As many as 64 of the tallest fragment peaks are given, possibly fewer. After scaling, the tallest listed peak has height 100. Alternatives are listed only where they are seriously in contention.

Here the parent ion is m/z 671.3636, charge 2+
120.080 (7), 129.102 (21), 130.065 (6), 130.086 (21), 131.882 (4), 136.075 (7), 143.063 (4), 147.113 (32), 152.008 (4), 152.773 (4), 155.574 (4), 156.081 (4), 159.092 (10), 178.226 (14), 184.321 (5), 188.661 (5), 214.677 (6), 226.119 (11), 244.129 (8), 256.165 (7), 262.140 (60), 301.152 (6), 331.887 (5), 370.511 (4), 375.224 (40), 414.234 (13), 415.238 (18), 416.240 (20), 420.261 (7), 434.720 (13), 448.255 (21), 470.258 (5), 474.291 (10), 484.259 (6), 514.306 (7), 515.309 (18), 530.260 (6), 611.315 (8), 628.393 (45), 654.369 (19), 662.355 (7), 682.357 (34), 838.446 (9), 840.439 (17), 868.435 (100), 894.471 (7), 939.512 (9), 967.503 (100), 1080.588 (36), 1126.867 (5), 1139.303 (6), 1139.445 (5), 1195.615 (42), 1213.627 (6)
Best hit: unidentified
Measured neutral mass: 1340.713 Da

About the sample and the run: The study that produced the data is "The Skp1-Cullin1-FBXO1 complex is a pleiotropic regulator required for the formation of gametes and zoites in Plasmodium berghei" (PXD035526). The sample analysed here came from Plasmodium berghei anka.